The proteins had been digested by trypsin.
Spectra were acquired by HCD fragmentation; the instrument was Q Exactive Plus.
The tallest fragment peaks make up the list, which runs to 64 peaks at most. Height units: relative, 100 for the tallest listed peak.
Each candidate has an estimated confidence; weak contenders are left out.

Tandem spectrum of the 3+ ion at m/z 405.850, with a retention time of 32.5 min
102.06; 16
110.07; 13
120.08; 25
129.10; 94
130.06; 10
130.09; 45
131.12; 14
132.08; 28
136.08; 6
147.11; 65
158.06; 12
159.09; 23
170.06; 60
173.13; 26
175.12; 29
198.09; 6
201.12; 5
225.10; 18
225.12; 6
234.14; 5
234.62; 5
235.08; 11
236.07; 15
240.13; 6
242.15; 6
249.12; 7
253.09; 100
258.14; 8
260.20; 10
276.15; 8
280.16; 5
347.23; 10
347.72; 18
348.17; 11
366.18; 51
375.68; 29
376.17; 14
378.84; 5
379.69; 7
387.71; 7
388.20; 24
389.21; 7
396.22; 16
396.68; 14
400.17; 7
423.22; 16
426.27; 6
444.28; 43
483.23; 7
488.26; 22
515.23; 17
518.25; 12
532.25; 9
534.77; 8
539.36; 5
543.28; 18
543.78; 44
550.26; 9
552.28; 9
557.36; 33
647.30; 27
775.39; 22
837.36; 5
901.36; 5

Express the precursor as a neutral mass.
It is 1214.528 Da, since (m/z − 1.00728) × 3 gives that value.

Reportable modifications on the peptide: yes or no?
Yes, it carries oxidation on M4.

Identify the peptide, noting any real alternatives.
1. WKDM[+15.9949]SEFEK [firm, 99%]

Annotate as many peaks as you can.
129.10  y1-H2O
147.11  y1
130.09  y1-NH3
120.08  imm F
159.09  imm W
515.23  y8^2
102.06  imm E
423.22  y3
130.06  y2-NH3^2
258.14  y2-H2O
276.15  y2
483.23  y8-CH4SO^2
400.17  precursor-NH3^3
901.36  y7
837.36  y7-CH4SO
Likely also present: IQSIKEEVDR (3+, m/z 406.22): y1 175.12, b2 242.15, y3 389.21, y4 518.25, y5 647.30, y6 775.39